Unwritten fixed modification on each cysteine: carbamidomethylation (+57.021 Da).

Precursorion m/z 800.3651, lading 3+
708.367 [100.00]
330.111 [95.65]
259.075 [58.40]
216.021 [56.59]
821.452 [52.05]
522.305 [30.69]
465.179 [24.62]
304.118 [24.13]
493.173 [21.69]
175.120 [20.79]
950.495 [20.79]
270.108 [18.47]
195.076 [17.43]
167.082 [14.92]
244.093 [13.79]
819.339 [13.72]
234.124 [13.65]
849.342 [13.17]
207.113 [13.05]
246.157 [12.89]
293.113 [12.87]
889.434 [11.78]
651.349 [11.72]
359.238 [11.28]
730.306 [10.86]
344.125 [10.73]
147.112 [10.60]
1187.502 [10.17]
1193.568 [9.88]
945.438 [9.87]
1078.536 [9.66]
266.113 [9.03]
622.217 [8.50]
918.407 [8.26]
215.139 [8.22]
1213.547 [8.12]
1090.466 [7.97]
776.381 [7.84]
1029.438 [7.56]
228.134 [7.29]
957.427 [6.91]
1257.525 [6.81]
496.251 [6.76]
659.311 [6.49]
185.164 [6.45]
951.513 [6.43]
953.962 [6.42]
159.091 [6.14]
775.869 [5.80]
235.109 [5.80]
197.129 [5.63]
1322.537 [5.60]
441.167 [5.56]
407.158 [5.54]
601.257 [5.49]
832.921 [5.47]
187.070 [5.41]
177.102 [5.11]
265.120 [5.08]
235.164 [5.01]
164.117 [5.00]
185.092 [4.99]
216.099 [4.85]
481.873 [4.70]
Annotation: 175.120 [y1] | 187.070 [internal-GE] | 195.076 [b2-64] | 207.113 [internal-AY-28] | 216.099 [internal-EN-28] | 228.134 [internal-NL] | 235.109 [internal-AY] | 244.093 [internal-EN] | 246.157 [y2] | 259.075 [b2] | 265.120 [internal-YE-28] | 266.113 [b3-64] | 293.113 [internal-YE] | 330.111 [b3] | 359.238 [y3] | 407.158 [internal-YEN] | 465.179 [a4] | 493.173 [b4] | 522.305 [y4] | 622.217 [b5] | 651.349 [y5] | 708.367 [y6] | 775.869 [y13^2] | 821.452 [y7] | 849.342 [b7] | 889.434 [y15^2] | 945.438 [y16-17^2] | 950.495 [y8] | 953.962 [y16^2] | 1078.536 [y9] | 1193.568 [y10]
Candidate: [Gln->pyro-Glu]-QM[Oxidation]AYENLNDKDQELGEYLAR
How sure: 0.99
Mods: cyclisation to pyroglutamate on the N-terminus and oxidation on M2 | Calculated monoisotopic mass: 2398.0747 Da | Explained intensity: 66% | Backbone bonds with an ion: 15 of 19 | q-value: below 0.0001 | Source protein: Secretogranin-2 (SCG2, P20616) | Protein positions: 487-506 | Measured neutral mass: 2398.073 Da | Order not fixed by the main ion series: Q1-M2, N6-L7, N8-K10

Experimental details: The biological source of the sample is Bos taurus. Conditions of this sample: material: anterior pituitary; time: 21 weeks of age. The digesting enzyme was trypsin. Data were collected with HCD fragmentation on Q Exactive HF.